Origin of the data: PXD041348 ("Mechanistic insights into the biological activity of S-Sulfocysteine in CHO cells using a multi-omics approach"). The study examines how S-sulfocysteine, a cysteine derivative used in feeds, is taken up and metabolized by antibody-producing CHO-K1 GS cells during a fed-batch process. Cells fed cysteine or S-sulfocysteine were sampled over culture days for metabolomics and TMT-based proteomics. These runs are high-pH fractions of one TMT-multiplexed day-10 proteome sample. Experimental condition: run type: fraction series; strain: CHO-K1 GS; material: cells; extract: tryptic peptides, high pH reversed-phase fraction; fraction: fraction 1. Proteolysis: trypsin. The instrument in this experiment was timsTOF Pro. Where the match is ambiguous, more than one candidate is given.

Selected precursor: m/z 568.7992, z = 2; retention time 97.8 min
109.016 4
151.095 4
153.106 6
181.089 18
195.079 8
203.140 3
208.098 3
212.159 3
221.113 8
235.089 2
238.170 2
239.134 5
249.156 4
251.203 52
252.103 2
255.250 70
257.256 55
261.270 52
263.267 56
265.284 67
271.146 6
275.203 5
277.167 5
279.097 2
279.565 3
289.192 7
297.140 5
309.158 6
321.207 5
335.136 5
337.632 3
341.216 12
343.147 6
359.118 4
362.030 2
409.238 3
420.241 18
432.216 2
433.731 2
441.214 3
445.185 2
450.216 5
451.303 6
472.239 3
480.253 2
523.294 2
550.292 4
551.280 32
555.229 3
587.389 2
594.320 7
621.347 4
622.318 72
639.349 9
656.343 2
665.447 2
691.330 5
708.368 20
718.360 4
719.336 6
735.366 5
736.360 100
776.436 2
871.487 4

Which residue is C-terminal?
Leucine or isoleucine, written L/I.

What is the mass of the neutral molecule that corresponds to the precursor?
1135.584 Da [(m/z − 1.00728) × 2].

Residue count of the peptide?
8 residues.

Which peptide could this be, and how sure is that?
1. [TMTpro]-DMANPTAL (90%)

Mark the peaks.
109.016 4 none
151.095 4 none
153.106 6 none
181.089 18 none
195.079 8 none
203.140 3 y2
208.098 3 none
212.159 3 none
221.113 8 none
235.089 2 none
238.170 2 none
239.134 5 none
249.156 4 none
251.203 52 none
252.103 2 none
255.250 70 none
257.256 55 none
261.270 52 none
263.267 56 none
265.284 67 none
271.146 6 none
275.203 5 none
277.167 5 none
279.097 2 none
279.565 3 none
289.192 7 none
297.140 5 none
309.158 6 none
321.207 5 none
335.136 5 none
337.632 3 none
341.216 12 none
343.147 6 none
359.118 4 none
362.030 2 none
409.238 3 none
420.241 18 b1
432.216 2 none
433.731 2 none
441.214 3 none
445.185 2 none
450.216 5 none
451.303 6 none
472.239 3 none
480.253 2 none
523.294 2 none
550.292 4 none
551.280 32 b2
555.229 3 none
587.389 2 none
594.320 7 a3
621.347 4 none
622.318 72 b3
639.349 9 none
656.343 2 none
665.447 2 none
691.330 5 none
708.368 20 a4
718.360 4 none
719.336 6 b4-NH3
735.366 5 none
736.360 100 b4
776.436 2 none
871.487 4 none